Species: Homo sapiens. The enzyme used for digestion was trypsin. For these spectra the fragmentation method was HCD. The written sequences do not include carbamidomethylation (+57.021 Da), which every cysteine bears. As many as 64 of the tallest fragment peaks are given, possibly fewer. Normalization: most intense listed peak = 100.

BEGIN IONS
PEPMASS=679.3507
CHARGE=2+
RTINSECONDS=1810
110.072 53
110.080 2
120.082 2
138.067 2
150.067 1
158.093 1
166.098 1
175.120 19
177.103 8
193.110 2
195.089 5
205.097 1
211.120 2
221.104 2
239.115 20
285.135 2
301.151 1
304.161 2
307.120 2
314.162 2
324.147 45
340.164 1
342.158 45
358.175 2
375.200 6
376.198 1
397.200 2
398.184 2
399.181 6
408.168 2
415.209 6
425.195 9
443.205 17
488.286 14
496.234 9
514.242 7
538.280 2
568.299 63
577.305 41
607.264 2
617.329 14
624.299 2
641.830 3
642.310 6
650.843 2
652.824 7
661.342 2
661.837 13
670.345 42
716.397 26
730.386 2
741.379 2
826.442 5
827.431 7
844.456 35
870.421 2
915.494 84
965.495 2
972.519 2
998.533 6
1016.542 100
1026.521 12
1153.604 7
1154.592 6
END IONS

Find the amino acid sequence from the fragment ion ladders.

The 2+ precursor ion, m/z 679.3507, has neutral mass 1356.687 Da.

y ions, from the C-terminus, starting at water plus a proton (19.018):
y1 175.120: +156.102 = R
y2 304.161: +129.041 = E
y3 375.200: +71.039 = A
y4 488.286: +113.086 = L/I
y5 617.329: +129.043 = E
y6 716.397: +99.068 = V
y7 844.456: +128.059 = Q
y8 915.494: +71.038 = A
y9 1016.542: +101.048 = T
y10 1153.604: +137.062 = H
From the final y ion to the full peptide (MH+): 204.09 = a gap (could be F + G, in either order)

b series, read from the N-terminus, beginning at a proton (1.007):
b2 205.097: +204.090 = a gap (could be F + G, in either order)
b3 342.158: +137.061 = H
b4 443.205: +101.047 = T
b5 514.242: +71.037 = A
b6 642.310: +128.068 = Q
b7 741.379: +99.069 = V
b8 870.421: +129.042 = E

The steps fix [204.090]HTAQVELAER, where a mass stands for residues that they leave open. L = Leu or Ile.

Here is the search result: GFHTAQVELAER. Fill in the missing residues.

204.090 Da is GF, whose residues add up to 204.090.
Calculated mass 1356.679 Da; observed 1356.687 Da.

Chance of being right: 0.99
Peak labels: 110.072: immonium H | 120.082: immonium F | 158.093: y1-NH3 | 175.120: y1 | 177.103: a2 | 205.097: b2 | 211.120: internal HT-CO | 221.104: internal HT-H2O | 239.115: internal HT | 285.135: internal FH | 301.151: internal TAQ | 304.161: y2 | 314.162: a3 | 324.147: b3-H2O | 342.158: b3 | 358.175: y3-NH3 | 375.200: y3 | 415.209: a4 | 425.195: b4-H2O | 443.205: b4 | 488.286: y4 | 496.234: b5-H2O | 514.242: b5 | 568.299: y10-H2O^2 | 577.305: y10^2 | 617.329: y5 | 624.299: b6-H2O | 641.830: y11-H2O^2 | 642.310: b6 | 650.843: y11^2 | 670.345: precursor-H2O^2 | 716.397: y6 | 741.379: b7 | 826.442: y7-H2O | 827.431: y7-NH3 | 844.456: y7 | 870.421: b8 | 915.494: y8 | 965.495: b9-H2O | 998.533: y9-H2O | 1016.542: y9 | 1153.604: y10